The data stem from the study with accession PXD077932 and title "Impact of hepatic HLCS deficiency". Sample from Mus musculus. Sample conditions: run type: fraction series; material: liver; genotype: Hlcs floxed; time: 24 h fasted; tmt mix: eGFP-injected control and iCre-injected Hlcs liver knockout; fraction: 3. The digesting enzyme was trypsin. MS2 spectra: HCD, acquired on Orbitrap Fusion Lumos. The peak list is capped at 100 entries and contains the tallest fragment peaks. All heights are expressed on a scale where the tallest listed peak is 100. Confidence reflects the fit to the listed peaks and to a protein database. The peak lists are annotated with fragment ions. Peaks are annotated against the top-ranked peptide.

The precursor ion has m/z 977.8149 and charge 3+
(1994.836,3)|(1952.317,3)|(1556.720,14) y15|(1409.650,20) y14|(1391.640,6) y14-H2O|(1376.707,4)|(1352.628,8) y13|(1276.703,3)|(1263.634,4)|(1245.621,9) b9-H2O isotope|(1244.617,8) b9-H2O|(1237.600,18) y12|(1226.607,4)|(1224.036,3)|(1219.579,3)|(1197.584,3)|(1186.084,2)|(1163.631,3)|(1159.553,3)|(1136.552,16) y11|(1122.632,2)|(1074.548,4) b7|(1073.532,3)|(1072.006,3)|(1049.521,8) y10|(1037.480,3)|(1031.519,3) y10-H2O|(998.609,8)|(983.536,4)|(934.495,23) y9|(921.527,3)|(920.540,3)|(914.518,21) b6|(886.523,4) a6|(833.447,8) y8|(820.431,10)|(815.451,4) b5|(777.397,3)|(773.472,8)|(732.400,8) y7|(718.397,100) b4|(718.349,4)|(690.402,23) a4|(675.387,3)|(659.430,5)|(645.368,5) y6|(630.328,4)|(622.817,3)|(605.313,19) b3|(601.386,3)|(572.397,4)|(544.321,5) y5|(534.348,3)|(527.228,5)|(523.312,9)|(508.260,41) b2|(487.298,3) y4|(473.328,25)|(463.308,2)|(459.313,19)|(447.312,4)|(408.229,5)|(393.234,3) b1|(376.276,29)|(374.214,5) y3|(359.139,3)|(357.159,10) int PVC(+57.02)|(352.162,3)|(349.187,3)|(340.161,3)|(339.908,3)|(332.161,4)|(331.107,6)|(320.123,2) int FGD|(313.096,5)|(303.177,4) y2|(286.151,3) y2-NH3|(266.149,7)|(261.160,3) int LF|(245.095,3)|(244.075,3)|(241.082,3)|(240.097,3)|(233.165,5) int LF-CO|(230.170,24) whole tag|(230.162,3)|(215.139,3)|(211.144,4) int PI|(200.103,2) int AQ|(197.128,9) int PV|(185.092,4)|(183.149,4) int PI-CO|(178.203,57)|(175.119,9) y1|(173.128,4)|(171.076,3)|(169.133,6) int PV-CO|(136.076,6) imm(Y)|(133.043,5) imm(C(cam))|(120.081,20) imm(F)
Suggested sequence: (+229.16)-YDPIPVC(+57.02)TSLFGDTSDTTSTGLAQR (confidence 0.99)
Modifications: a TMT 6/10/11-plex tag on the N-terminus and carbamidomethylation on C7
Monoisotopic mass: 2930.4171 Da
Precursor mass error: +2.0 ppm
Explained intensity: 60%
Protein: Proteasome assembly chaperone 4 (Psmg4, P0C7N9)
Precursor neutral mass: 2930.423 Da
Order taken from the database: T8-L10